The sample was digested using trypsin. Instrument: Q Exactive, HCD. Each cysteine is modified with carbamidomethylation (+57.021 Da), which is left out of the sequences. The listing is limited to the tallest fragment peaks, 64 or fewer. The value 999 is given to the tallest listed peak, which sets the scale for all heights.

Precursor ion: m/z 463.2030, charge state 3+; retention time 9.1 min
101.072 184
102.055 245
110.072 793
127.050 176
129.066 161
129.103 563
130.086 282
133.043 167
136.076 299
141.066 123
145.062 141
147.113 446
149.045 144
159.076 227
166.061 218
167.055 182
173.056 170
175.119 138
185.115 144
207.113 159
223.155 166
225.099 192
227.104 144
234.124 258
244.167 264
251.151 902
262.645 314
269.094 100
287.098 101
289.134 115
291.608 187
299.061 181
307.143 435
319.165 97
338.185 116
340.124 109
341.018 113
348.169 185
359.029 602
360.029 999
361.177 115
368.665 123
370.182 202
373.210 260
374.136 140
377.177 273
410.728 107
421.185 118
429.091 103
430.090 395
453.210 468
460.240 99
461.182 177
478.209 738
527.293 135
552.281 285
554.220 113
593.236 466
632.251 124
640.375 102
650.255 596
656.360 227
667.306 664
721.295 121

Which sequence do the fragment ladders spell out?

Precursor neutral mass is 1386.587 Da (m/z 463.2030, charge state 3+).

y series, read from the C-terminus, starting from water plus a proton (19.018):
y1 147.113: +128.095 = K
y2 307.143: +160.030 = C(+57.02)
y3 421.185: +114.042 = N
y4 478.209: +57.024 = G
y5 593.236: +115.027 = D
y6 650.255: +57.019 = G
y7 721.295: +71.040 = A
What remains between the final y ion and the whole peptide (MH+)? 666.30 = a gap of unknown composition

b ladder (N-terminus first), start = proton (1.007):
b2 251.151: +250.144 = tentatively H + L/I, order unknown
b3 338.185: +87.034 = S
b4 453.210: +115.025 = D
b5 552.281: +99.071 = V
b6 667.306: +115.025 = D

Reading, N- to C-terminus: [250.144 Da]SDVDAGDGNCK (unresolved stretches are given as masses).

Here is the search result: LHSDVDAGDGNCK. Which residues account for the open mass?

Gap 250.144 -> LH (250.143)
Whole peptide: calculated 1386.583 Da, measured 1386.587.

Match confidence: 0.99
Matched peaks: AG-CO internal (101.07) | imm H (110.07) | AG internal (129.07) | y1-H2O (129.10) | y1-NH3 (130.09) | imm C(cam) (133.04) | GD-CO internal (145.06) | y1 (147.11) | GD internal (173.06) | a2 (223.16) | HS internal (225.10) | b2 (251.15) | DGN internal (287.10) | y2-H2O (289.13) | y2 (307.14) | b3 (338.19) | HSD internal (340.12) | y3 (421.19) | b4 (453.21) | y4-NH3 (461.18) | y4 (478.21) | b5 (552.28) | y5 (593.24) | y6-H2O (632.25) | y6 (650.26) | b6 (667.31) | y7 (721.30)